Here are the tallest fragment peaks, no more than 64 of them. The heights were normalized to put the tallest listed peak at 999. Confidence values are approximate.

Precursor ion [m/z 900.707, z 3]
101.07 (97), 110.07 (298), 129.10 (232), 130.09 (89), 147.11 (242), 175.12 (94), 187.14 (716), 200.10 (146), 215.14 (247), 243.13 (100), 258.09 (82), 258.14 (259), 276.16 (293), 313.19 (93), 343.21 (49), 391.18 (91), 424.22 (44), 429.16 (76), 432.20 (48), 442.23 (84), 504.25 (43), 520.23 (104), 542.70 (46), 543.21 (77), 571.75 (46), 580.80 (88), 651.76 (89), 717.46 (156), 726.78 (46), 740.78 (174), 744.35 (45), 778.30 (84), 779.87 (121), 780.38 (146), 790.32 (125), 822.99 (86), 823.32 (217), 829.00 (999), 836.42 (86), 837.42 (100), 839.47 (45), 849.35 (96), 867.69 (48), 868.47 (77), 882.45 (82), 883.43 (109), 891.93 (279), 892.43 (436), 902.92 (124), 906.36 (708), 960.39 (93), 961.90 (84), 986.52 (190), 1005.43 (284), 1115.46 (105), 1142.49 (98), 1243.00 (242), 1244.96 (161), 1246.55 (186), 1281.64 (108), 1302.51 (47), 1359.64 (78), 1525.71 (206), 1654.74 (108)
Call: TLPC[+57.0215]GNHTC[+57.0215]EQVC[+57.0215]HVGAC[+57.0215]GEC[+57.0215]PR selected as M+1, 90%
Matched intensity: 43%
Bonds covered: 10 of 22
Protein: NF-X1-type zinc finger protein NFXL1 (NFXL1, Q6ZNB6)
Protein positions: 368-390
Fragment annotation: 101.07 is imm. Q | 110.07 is imm. H | 175.12 is y1+ | 187.14 is a2+ | 215.14 is b2+ | 429.16 is PC[+57.0215]GN internal | 432.20 is y3+ | 571.75 is y10++ | 651.76 is y11++ | 778.30 is y6+ | 829.00 is y21+++ | 849.35 is y7+ | 906.36 is y8+ | 960.39 is y16++ | 1005.43 is y9+ | 1142.49 is y10+ | 1243.00 is y21++ | 1302.51 is y11+

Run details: The sample comes from Homo sapiens. The sample: material: cell line; strain: A2780. The digest was prepared with trypsin. Spectra were acquired by HCD fragmentation.